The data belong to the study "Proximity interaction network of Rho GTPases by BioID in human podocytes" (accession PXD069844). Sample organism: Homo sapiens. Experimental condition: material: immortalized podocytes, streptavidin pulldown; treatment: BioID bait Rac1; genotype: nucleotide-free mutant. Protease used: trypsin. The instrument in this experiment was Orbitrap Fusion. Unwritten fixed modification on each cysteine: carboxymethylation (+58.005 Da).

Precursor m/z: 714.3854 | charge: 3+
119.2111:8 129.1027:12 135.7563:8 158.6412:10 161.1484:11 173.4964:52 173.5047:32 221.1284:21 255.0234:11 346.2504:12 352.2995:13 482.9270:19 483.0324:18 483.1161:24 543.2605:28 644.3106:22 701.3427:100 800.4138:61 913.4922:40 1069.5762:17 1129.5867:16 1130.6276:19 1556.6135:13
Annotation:
y3 +K(+226.08)DR	644.3106
y4 +G	701.3427
y5 +V	800.4138
y6 +L	913.4922
y8 +GV	1069.5762
b11	1129.5867
a2	221.1284
Sequence: TFVNITPAEVGVLVGK(+226.08)DR (toss-up)